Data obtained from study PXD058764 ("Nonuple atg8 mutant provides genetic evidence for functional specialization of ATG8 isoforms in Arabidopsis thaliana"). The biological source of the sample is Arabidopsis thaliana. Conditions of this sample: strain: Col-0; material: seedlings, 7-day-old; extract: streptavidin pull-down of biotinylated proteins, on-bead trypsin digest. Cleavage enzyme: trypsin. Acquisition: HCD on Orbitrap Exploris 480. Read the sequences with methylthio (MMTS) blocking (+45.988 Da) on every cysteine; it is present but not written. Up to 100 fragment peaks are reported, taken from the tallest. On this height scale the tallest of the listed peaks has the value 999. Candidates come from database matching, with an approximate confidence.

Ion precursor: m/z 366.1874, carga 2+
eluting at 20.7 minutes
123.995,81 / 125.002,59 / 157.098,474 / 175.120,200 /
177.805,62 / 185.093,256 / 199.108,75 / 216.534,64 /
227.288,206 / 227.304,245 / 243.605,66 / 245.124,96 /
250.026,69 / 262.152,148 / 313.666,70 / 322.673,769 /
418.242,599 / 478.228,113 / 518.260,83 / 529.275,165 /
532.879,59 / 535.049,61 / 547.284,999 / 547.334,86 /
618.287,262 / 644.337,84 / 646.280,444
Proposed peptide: SPEGVSR
Certainty: 95%
Mods: none | Mass error: -1.0 ppm | Backbone bonds with an ion: 5 of 6 | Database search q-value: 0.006 | Measured neutral mass: 730.360 Da | Order not shown by the fragments: G4-V5
Marked peaks:
175.12: y1
262.15: y2
418.24: y4
547.28: y5
644.34: y6
322.67: y6++
185.09: b2
245.12: y2-NH3
529.28: y5-H2O
313.67: y6-H2O++
157.10: a2